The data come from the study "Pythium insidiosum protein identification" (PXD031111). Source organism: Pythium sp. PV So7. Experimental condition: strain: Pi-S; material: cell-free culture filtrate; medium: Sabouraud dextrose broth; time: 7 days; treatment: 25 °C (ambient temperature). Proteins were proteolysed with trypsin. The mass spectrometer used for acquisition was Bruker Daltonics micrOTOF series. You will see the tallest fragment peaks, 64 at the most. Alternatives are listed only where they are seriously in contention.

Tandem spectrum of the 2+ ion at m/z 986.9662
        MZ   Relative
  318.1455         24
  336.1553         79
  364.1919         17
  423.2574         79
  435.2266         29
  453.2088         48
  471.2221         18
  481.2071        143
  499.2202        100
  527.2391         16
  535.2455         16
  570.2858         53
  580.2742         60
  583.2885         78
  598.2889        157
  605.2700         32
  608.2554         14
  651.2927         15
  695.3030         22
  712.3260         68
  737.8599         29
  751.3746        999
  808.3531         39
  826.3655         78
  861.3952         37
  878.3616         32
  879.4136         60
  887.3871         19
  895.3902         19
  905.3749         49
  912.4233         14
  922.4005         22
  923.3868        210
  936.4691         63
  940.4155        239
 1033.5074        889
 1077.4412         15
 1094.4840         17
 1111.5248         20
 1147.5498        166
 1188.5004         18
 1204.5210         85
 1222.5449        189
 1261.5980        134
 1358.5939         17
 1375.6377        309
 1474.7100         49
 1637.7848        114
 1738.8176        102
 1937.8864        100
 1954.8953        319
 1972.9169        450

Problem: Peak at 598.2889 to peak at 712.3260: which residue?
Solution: The residue mass of asparagine (N) is 114.0429, which matches the gap of 114.0371.

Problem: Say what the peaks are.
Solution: y6 at 751.3746, y9 at 1033.5074, precursor at 1972.9169, y12 at 1375.6377, b8 at 940.4155, b8-NH3 at 923.3868, b11 at 1222.5449, y10 at 1147.5498, b5 at 598.2889, b4-H2O at 481.2071, y11 at 1261.5980, y14 at 1637.7848, y15 at 1738.8176, b4 at 499.2202, b11-H2O at 1204.5210, b3 at 336.1553, y3 at 423.2574, b7 at 826.3655, y4 at 583.2885, b6 at 712.3260, y8 at 936.4691, b5-H2O at 580.2742, y13 at 1474.7100, b7-H2O at 808.3531, y15-NH3++ at 861.3952, int PAC(cam)YL at 605.2700, y13++ at 737.8599, b3-H2O at 318.1455, b6-NH3 at 695.3030, b8-H2O at 922.4005, a4 at 471.2221, b10 at 1094.4840, y12-NH3 at 1358.5939, a8 at 912.4233

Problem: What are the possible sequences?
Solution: {"AYTYVNNNPGQPAC(cam)YLK": "99%"}

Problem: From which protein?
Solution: Apple domain-containing protein (P43SY_011632, A0AAD5L558, Pythium insidiosum), residues 239 to 255.

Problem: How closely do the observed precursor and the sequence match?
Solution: Calculated m/z: 986.9647; error: +1.5 ppm.

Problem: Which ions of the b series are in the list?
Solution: b3, b4, b5, b6, b7, b8, b10 and b11.

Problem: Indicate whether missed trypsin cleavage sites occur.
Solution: There are none.